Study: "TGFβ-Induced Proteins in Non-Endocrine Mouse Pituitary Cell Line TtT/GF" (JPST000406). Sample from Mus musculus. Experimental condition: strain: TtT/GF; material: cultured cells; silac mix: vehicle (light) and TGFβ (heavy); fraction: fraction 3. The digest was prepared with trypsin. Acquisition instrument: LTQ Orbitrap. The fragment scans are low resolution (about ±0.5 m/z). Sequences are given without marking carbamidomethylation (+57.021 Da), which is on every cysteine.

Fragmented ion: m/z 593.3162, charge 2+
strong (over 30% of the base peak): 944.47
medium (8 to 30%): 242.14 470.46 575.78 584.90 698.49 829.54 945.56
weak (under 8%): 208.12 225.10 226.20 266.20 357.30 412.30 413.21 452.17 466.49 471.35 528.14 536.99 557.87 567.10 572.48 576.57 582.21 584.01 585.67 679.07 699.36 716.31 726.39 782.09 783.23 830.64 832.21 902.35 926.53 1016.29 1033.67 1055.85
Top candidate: LQDMLDGFIK[Label:13C(6)]
Reliability: 99%
Modifications: a heavy SILAC label on K10
Chemical formula: C47[13C]6H86N12O16S
Precursor mass error: -2.4 ppm
Intensity explained: 67%
Cleavages seen: 7 of 9
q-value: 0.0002
Residues the ladder does not order: L5-D6, G7-F8
Fragment annotation: 225.10 = b2-NH3, 242.14 = b2, 266.20 = y2, 357.30 = b3, 470.46 = y4, 536.99 = y9++, 698.49 = y6, 716.31 = b6, 829.54 = y7, 830.64 = y7 isotope, 926.53 = y8-H2O, 944.47 = y8, 945.56 = y8 isotope, 1033.67 = b9